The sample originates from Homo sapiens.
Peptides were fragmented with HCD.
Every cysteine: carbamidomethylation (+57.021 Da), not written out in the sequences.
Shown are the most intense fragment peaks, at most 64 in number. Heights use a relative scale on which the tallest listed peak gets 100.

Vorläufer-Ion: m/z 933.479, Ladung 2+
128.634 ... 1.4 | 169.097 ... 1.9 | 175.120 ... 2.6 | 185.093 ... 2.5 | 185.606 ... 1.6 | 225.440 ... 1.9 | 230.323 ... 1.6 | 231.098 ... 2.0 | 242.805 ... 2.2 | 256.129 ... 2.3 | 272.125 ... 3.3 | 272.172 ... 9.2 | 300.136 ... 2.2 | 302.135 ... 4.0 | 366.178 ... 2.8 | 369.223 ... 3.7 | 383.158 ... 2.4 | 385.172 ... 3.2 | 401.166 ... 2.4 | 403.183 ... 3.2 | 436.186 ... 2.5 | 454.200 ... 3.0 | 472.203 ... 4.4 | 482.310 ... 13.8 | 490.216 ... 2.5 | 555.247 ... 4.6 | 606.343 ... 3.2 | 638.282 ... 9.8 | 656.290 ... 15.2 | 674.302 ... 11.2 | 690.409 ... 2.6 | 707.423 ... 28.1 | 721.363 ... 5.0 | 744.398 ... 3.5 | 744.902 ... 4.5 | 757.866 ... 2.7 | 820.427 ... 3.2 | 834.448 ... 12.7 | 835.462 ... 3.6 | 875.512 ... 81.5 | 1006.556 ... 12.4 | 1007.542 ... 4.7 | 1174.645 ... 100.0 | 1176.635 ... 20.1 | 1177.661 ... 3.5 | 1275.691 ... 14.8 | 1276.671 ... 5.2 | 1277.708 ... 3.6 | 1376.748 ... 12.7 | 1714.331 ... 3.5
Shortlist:
#1 STTEATTPAMPAPPLQPR, probability 90%
PTMs: none
Calculated monoisotopic mass: 1864.9353 Da
Share of listed intensity explained: 65%
Organism: Homo sapiens
Neutral mass: 1864.943 Da
Fragment annotation: 169.097 (internal PA); 175.120 (y1); 231.098 (internal TE); 272.125 (b3-H2O); 272.172 (y2); 302.135 (internal TEA); 401.166 (b4-H2O); 403.183 (internal TTEA); 472.203 (b5-H2O); 490.216 (b5); 674.302 (b7-H2O); 707.423 (y6); 875.512 (y8); 1006.556 (y9); 1174.645 (y11); 1275.691 (y12); 1376.748 (y13)